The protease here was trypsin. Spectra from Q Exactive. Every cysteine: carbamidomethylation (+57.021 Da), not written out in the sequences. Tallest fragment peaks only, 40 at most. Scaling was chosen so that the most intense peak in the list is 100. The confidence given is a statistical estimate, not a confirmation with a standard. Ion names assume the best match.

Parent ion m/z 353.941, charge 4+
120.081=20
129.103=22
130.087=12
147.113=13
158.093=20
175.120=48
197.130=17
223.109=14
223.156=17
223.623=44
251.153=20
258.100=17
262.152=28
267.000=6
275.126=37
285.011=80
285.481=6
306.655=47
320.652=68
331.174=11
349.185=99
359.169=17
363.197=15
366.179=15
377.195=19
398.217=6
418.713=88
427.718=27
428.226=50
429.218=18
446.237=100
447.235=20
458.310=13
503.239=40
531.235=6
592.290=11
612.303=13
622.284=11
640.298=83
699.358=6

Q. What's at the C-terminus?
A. That is arginine (R).

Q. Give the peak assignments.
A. 175.120: y1, 262.152: y2, 349.185: y3, 446.237: y4, 223.623: y4++, 275.126: b2, 503.239: b4, 640.298: b5, 320.652: b5++, 377.195: b6++, 427.718: b7++, 285.481: b7+++, 158.093: y1-NH3, 331.174: y3-H2O, 428.226: y4-H2O, 622.284: b5-H2O, 418.713: b7-H2O++, 612.303: a5, 223.156: internal HI-CO, 251.153: internal HI, 366.179: internal HID

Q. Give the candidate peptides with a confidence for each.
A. HHIDHITIPSSR [almost certain, 99%]

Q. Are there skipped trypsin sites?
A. Zero.

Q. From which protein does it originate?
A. Isoleucine--tRNA ligase, cytoplasmic (At4g10320, F4JLM5), residues 531 to 542; number of other genes with the same peptide: 4.

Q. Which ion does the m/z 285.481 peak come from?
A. m/z 285.481 = b7+++; the first 7 residues (HHIDHIT), charge 3+.